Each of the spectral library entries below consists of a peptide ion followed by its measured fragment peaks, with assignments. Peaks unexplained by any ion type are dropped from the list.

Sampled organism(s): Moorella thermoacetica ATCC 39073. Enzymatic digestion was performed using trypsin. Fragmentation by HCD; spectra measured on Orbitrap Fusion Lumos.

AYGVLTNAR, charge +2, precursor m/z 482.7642
129.103 (rel. 11.9) <int(GV-28)>
136.076 (rel. 47.6) <immonium Y>
157.097 (rel. 1.8) <int(GV)>
158.092 (rel. 2.6) <y1-17>
175.119 (rel. 18.3) <y1>
185.165 (rel. 5.4) <int(VL-28)>
207.113 (rel. 58.1) <a2>
213.159 (rel. 1.8) <int(VL)>
215.139 (rel. 1.8) <int(LT)>
221.092 (rel. 4.0) <int(YG)>
235.108 (rel. 16.9) <b2>
246.157 (rel. 2.4) <y2>
270.181 (rel. 3.2) <int(GVL)>
292.130 (rel. 21.5) <b3>
320.161 (rel. 2.3) <int(YGV)>
360.199 (rel. 4.3) <y3>
444.218 (rel. 2.9) <y4-17>
461.247 (rel. 25.0) <y4>
574.331 (rel. 61.5) <y5>
673.400 (rel. 11.4) <y6>
712.411 (rel. 2.4) <y7-18>
713.395 (rel. 2.7) <y7-17>
730.421 (rel. 100.0) <y7>
893.486 (rel. 2.8) <y8>
Assignment confidence: 0.99